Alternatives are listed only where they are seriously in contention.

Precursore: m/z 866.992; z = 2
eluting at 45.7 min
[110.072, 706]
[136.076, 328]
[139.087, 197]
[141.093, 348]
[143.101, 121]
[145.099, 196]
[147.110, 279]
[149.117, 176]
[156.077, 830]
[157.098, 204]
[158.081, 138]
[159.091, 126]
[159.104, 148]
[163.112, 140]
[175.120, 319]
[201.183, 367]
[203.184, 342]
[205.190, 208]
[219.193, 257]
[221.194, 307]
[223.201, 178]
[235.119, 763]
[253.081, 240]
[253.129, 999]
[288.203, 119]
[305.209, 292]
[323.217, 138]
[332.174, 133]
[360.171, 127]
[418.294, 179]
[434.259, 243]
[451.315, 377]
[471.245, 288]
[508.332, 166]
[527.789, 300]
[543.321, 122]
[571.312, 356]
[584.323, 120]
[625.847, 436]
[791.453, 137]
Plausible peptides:
1. [+304.2054]-EHPIC[+57.0215]IITVLPH, probability 0.99
Modified residues: an iTRAQ 8-plex tag on the N-terminus and carbamidomethylation on C5; Bonds covered: 6 of 11; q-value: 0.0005; Specificity: one end was not made by the enzyme
What each peak is: 156.08 y1; 253.13 y2; 434.26 b1; 571.31 b2; 527.79 b6++; 584.32 b7++; 235.12 y2-H2O; 625.85 b8-H2O++; 543.32 a2; 110.07 immonium H

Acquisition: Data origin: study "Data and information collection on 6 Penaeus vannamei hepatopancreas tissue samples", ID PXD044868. Species: Penaeus vannamei. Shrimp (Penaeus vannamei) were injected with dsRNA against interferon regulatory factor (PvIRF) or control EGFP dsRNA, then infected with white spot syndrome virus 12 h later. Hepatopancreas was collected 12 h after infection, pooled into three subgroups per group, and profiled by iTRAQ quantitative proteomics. Recorded for this sample: material: hepatopancreas; treatment: white spot syndrome virus infection; time: 12 h post infection. The proteins had been digested by trypsin. Recorded on Q Exactive HF.